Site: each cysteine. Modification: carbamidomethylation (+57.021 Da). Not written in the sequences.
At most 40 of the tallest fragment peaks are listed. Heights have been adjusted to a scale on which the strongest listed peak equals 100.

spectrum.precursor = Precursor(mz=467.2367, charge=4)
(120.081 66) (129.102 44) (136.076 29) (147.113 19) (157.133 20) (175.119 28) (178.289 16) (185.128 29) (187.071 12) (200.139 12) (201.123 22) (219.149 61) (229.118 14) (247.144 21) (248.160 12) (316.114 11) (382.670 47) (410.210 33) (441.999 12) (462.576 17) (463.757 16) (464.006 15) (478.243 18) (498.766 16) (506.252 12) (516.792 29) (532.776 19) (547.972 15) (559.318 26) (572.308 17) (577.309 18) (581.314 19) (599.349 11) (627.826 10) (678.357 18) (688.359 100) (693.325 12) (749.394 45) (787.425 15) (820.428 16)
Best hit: LGEEFEETTADNRKVK (tentative, 60%); alternatively another sequence or form (tentative, 40%)
Precursor neutral mass: 1864.918 Da
Peak labels: [(120.081, "immonium F"), (129.102, "y_1-H2O+"), (516.792, "y_9++"), (147.113, "y_1+"), (581.314, "y_10++"), (572.308, "y_10-H2O++")]

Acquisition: The sample material stems from Mus musculus. Experimental condition: material: chromatoid body from testis; genotype: Smg6 germ-cell conditional knockout (Ngn3-Cre); extract: DDX4 immunoprecipitation (chromatoid body isolation). Protease: trypsin. Acquisition details: instrument LTQ Orbitrap Elite, fragmentation HCD.